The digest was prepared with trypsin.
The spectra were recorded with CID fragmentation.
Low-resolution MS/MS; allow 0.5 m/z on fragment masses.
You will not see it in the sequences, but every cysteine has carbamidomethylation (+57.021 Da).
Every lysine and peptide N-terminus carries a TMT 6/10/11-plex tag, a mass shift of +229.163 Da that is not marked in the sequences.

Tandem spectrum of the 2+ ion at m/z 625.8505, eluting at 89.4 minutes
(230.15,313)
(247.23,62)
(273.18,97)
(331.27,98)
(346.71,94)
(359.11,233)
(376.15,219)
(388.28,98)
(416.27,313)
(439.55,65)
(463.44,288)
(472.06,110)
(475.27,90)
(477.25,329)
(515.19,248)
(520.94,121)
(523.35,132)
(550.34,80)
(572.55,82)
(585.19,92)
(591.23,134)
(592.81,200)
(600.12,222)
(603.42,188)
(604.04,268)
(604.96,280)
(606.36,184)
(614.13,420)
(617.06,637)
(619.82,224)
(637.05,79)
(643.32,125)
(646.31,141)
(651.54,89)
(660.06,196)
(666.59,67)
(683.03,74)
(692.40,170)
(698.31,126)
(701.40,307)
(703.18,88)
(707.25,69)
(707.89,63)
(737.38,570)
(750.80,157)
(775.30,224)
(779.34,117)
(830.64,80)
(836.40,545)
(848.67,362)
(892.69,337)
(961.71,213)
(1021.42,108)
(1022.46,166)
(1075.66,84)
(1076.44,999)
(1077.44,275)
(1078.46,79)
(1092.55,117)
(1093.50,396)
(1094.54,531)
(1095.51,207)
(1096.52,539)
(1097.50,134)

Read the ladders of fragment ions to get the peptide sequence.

The precursor sits at m/z 625.8505 with charge 2+, so the neutral mass is 1249.686 Da.

y series (read from the C-terminus; start 19.018, water plus a proton):
y 550.34: +531.32 = residues not identified by this step
y 651.54: +101.20 = T
y 779.34: +127.80 = Q
y 892.69: +113.35 = L/I
From the final y ion to the full peptide (MH+): 358.00 = E with the terminal +229.16

b ions read from the N-terminal end; the starting point is a proton (1.007):
b1 359.11: +358.10 = E with the terminal +229.16
b2 472.06: +112.95 = L/I
b3 600.12: +128.06 = Q
b4 701.40: +101.28 = T
b5 848.67: +147.27 = F
b6 961.71: +113.04 = L/I
b7 1076.44: +114.73 = D
From the end of the b ladder to the whole peptide (MH+, less water): 156.24 = R

The peptide assignment is ELQTFIDR, for which the calculated mass is 1249.687 Da. Caveat: nothing in these steps tells L from I.

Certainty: 0.99
Assignments:
* 550.34 = y4
* 651.54 = y5 +T
* 779.34 = y6 +Q
* 892.69 = y7 +L
* 359.11 = b1 +E
* 472.06 = b2 +L
* 600.12 = b3 +Q
* 701.40 = b4 +T
* 848.67 = b5 +F
* 961.71 = b6 +I
* 1076.44 = b7 +D
* 273.18 = y2-NH3
* 331.27 = a1
* 572.55 = a3
* 617.06 = precursor-H2O^2+
* 1077.44 = b7 iso1